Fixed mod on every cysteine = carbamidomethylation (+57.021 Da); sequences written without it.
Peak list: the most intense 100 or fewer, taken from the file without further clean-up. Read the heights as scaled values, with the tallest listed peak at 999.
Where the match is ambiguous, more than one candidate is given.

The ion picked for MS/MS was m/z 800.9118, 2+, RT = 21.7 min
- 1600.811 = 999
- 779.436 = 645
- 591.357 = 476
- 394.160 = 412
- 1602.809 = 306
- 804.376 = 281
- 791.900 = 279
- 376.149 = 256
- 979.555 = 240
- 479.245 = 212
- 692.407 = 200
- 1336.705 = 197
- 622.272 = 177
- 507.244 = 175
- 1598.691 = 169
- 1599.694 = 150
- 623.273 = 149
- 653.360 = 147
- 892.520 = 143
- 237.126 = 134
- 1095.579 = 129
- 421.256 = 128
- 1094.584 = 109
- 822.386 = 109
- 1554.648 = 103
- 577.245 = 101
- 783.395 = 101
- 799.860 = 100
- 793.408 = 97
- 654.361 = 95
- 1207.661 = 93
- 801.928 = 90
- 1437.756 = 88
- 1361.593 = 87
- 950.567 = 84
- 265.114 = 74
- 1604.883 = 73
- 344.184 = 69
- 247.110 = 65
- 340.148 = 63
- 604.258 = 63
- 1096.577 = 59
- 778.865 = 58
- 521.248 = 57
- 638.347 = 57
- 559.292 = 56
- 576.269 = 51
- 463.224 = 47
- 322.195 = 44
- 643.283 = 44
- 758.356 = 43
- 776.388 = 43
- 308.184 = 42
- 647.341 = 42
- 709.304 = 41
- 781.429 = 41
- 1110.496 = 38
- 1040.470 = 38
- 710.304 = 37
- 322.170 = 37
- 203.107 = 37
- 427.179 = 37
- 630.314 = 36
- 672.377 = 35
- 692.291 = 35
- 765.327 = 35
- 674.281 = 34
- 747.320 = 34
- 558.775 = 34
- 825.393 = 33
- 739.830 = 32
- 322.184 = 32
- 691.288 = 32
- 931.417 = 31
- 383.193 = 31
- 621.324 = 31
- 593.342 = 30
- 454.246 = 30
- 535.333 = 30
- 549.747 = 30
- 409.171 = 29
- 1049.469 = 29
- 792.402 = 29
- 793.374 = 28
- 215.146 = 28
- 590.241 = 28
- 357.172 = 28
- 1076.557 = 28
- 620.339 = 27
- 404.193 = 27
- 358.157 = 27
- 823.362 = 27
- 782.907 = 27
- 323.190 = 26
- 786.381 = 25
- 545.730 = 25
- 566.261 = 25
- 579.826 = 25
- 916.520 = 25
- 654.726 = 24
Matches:
1. YTEIDSLSTGLVFR - 99%
PTMs: none; Formula: C72H113N17O24; Precursor mass error: -3.4 ppm; Share of listed intensity explained: 61%; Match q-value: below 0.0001; From protein: Organic solvent tolerance protein OstA-like protein (Amuc_1439, B2UKY8); Position in protein: 596-609; Protein's organism: Akkermansia muciniphila; Neutral mass: 1599.809 Da; Stretches of unproven order: G10-L11, F13-R14
Interpreted peaks:
mz,ion
237.126,a_2
247.110,b_2-H2O
265.114,b_2
322.184,y_2
376.149,b_3-H2O
394.160,b_3
421.256,y_3
507.244,b_4
591.357,y_5
604.258,b_5-H2O
622.272,b_5
623.273,b_5 isotope
691.288,b_6-H2O
692.407,y_6
709.304,b_6
710.304,b_6 isotope
779.436,y_7
791.900,precursor-H2O++
792.402,precursor-H2O++ isotope
804.376,b_7-H2O
822.386,b_7
892.520,y_8
979.555,y_9
1049.469,b_10-H2O
1076.557,y_10-H2O
1094.584,y_10
1095.579,y_10 isotope
1096.577,y_10 2nd isotope
1207.661,y_11
1336.705,y_12
1437.756,y_13
1600.811,precursor

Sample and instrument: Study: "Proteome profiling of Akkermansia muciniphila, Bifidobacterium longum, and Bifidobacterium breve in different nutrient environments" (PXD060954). The sample was taken from Akkermansia muciniphila ATCC BAA-835. The sample: strain: ATCC BAA-835; treatment: monoculture; medium: BHI base medium; material: cell pellet; time: 24 h. Proteolysis was carried out with trypsin. Instrument: timsTOF Pro.